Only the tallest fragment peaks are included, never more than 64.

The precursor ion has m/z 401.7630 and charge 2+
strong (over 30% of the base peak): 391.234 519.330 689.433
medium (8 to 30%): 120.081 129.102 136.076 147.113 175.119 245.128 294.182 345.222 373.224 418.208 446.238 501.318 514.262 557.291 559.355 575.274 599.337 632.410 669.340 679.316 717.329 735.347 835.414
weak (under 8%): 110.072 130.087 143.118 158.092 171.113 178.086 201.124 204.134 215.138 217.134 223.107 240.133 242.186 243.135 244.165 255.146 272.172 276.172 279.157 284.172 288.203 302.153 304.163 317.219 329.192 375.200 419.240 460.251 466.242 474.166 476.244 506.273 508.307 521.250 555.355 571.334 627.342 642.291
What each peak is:
imm. F: 120.081
y1-H2O: 129.102
y1-NH3: 130.087
a2: 143.118
y1: 147.113
b2: 171.113
internal PF-CO: 217.134
internal IK: 242.186
internal PF: 245.128
y2-H2O: 276.172
y2: 294.182
y6++: 345.222
y3-H2O: 373.224
y3: 391.234
y4-H2O: 501.318
y4: 519.330
y5: 632.410
y6: 689.433
Leading candidate: LGIKPFK 99%
Elemental formula: C40H67N9O8
Monoisotopic mass: 801.5113 Da
Precursor mass error: +0.2 ppm
Explained intensity: 54%
Observed mass: 801.511 Da

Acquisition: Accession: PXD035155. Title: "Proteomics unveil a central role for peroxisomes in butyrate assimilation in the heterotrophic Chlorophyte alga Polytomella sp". Species: Polytomella sp. SAG 198.80. Sample conditions: strain: SAG 198.80; material: cells; medium: HBP medium with butyrate (1 gC/L); time: exponential growth phase. Peptides were produced with trypsin as the protease. These spectra were measured on Q Exactive HF.